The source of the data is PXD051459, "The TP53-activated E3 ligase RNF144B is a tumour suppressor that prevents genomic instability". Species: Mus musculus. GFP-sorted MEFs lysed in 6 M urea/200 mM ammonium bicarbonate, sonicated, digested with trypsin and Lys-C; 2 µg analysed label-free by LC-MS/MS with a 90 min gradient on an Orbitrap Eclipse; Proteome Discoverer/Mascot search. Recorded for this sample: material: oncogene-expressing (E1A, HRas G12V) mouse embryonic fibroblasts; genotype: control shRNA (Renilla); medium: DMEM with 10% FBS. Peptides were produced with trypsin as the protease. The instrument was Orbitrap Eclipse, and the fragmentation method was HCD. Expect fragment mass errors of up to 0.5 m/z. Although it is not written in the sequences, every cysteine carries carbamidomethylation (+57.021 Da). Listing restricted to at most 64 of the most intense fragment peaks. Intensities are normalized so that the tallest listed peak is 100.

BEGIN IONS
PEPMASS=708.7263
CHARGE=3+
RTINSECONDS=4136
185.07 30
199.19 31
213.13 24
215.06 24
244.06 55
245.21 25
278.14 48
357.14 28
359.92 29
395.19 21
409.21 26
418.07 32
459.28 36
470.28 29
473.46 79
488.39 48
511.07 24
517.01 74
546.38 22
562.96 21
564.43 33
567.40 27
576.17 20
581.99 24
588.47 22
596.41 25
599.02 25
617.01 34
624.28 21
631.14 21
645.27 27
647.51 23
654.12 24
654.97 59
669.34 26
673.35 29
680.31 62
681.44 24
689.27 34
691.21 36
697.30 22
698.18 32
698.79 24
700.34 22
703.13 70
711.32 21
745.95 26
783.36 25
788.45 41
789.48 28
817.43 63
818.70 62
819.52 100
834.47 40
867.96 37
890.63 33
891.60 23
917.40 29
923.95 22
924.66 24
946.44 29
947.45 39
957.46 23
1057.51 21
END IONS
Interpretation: RPLSLLHQSFQSLEPIMK
Confidence: 0.99
Molecular formula: C96H158N26O26S; Calculated monoisotopic mass: 2123.1561 Da; Backbone bonds with an ion: 7 of 17; Protein: Midasin (Mdn1, A2ANY6); Position in protein: 2032-2049; Species: Mus musculus; Measured neutral mass: 2123.157 Da; Order not fixed by the main ion series: R1-L5, H7-S9, F10-S12, L13-E14, M17-K18
Interpreted peaks:
278.14 → y2+
409.21 → b7++ or y7++
470.28 → y4-H2O+
473.46 → b8++ or y8++
488.39 → y4+
517.01 → b9++
567.40 → b5+
645.27 → b11-H2O++ or y11-H2O++
680.31 → b6+
681.44 → b6+ 13C
698.18 → b12++
817.43 → y7+ or b7+
818.70 → b14++
867.96 → b15++
923.95 → b16++